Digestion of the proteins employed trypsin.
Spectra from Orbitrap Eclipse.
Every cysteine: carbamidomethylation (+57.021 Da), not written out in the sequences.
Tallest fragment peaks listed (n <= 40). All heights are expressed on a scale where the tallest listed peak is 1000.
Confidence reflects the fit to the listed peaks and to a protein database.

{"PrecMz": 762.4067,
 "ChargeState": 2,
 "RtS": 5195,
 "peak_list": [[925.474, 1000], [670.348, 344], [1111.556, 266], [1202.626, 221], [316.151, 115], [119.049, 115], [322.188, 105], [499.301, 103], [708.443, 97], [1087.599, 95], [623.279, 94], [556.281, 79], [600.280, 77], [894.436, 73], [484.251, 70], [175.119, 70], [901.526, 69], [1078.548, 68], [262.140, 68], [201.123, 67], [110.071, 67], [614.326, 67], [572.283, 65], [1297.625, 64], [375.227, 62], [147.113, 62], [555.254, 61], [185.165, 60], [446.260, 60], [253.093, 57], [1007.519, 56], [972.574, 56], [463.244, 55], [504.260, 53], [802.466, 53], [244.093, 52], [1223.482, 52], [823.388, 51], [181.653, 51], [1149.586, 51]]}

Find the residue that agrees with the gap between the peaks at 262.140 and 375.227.
The spacing of 113.087 matches leucine or isoleucine (L/I), whose residue mass is 113.084.

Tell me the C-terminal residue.
Lysine, i.e. K.

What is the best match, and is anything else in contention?
ALHDDAVTALAALDK
Estimated confidence: high
Runners-up: none

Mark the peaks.
H immonium 110.071
y1 147.113
y2 262.140
b3 322.188
y3 375.227
y4 446.260
b10 2+ 504.260
b6 623.279
y13 2+ 670.348
y8 802.466
b8 823.388
b9 894.436
y9 901.526
y10 972.574
b10 1007.519
b11 1078.548
y11 1087.599
b12 1149.586
y12 1202.626

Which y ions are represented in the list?
y1, y2, y3, y4, y8, y9, y10, y11, y12 and y13.

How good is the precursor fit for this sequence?
Calculation gives m/z 762.4068, hence an error of -0.2 ppm.